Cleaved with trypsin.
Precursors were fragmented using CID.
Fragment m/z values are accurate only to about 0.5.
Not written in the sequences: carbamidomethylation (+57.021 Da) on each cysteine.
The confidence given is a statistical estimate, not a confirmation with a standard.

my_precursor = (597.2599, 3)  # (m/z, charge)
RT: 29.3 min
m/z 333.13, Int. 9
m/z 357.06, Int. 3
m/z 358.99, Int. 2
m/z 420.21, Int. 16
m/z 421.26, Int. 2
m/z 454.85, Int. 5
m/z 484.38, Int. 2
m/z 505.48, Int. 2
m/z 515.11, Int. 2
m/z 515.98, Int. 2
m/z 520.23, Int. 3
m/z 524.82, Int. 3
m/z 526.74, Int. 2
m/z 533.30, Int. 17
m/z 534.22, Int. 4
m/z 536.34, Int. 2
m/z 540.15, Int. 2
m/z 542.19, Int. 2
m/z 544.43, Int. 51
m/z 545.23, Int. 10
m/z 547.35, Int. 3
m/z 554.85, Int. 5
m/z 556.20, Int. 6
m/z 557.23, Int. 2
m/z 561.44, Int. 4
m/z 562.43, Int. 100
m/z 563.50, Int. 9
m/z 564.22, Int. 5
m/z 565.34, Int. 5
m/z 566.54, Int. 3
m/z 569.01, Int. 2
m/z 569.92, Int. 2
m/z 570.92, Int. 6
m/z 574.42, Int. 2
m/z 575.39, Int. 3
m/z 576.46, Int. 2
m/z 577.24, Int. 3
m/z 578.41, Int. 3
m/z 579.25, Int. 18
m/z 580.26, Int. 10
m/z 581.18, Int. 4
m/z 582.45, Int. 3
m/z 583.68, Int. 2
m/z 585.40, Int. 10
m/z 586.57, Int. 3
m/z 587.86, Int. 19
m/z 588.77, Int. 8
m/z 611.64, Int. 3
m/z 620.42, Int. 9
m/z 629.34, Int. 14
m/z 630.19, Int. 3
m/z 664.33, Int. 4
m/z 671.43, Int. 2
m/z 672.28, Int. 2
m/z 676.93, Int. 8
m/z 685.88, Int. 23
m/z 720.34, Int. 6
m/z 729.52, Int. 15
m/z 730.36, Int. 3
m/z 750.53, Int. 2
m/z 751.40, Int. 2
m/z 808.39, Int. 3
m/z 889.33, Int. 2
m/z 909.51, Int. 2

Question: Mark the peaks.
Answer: 333.13 [y3], 420.21 [y4], 533.30 [y5], 664.33 [y6], 751.40 [y7], 629.34 [b11^2+], 685.88 [b12^2+], 729.52 [b13^2+], 676.93 [b12-H2O^2+], 620.42 [y11^2+ or b11-H2O^2+], 421.26 [y4 M+1]

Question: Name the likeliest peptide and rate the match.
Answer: VAHQDEEDDSMLSGTR
Match probability: 99%